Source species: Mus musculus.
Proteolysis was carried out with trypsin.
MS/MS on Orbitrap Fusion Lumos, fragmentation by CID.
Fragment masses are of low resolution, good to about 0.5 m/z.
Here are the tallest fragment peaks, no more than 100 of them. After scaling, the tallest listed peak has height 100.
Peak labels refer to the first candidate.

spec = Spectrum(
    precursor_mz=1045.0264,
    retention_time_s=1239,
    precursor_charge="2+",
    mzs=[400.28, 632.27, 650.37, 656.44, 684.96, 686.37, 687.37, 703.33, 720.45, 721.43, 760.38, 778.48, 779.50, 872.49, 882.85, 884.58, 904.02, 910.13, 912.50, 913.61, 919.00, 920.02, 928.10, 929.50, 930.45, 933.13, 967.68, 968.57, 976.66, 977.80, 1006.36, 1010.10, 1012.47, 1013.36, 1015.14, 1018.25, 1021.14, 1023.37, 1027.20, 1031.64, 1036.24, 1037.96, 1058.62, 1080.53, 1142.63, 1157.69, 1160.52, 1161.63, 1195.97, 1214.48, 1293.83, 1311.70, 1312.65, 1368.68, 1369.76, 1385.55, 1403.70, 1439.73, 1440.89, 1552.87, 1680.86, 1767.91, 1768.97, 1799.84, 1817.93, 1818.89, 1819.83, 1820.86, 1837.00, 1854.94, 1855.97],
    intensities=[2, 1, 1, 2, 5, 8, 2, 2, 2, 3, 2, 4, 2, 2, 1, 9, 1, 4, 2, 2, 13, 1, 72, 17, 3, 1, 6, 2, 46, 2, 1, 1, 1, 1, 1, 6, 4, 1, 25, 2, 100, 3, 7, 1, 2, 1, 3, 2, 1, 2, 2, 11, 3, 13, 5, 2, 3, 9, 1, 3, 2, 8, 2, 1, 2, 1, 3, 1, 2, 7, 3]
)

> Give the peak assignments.
| m/z | ion |
|---|---|
| 1036.24 | prec-H2O++ |
| 928.10 | y19++ |
| 976.66 | y20++ |
| 929.50 | y9 |
| 919.00 | y19-H2O++ |
| 1368.68 | y14 |
| 1311.70 | y13 |
| 884.58 | y18++ |
| 1439.73 | y15 |
| 1767.91 | y18 |
| 686.37 | y6 |
| 1058.62 | y10 |
| 1854.94 | y19 |
| 967.68 | y20-H2O++ |
| 684.96 | y14++ |
| 1369.76 | y14 isotope |
| 778.48 | b8 |
| 1160.52 | b12 |
| 1552.87 | y16 |
| 1403.70 | b15 |
| 721.43 | b7 |
| 1855.97 | y19 isotope |
| 1312.65 | y13 isotope |
| 930.45 | y9 isotope |
| 1385.55 | b15-H2O |
| 1768.97 | y18 isotope |
| 687.37 | y6 isotope |
| 1142.63 | b12-H2O |
| 720.45 | y15++ |
| 400.28 | y3 |
| 779.50 | b8 isotope |
| 872.49 | y8 |
| 1817.93 | b19 |
| 1161.63 | b12 isotope |
| 650.37 | b6 |
| 1818.89 | b19 isotope |
| 1440.89 | y15 isotope |
| 1799.84 | b19-H2O |

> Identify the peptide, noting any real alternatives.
{"HPSSQLAGPGVEGGEGTQKPR": "99%"}

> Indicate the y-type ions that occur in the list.
y3, y6, y8, y9, y10, y13, y14, y15, y16, y18, y19 and y20.

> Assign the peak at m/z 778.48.
The peak at m/z 778.48 is the ion b8, which here means the first 8 residues (HPSSQLAG), charge 1+.

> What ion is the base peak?
The ion observed at m/z 1036.24 is prec-H2O++. It represents the whole peptide after loss of water.

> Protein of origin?
Proline-rich transmembrane protein 2 (Prrt2, E9PUL5), residues 252 to 272.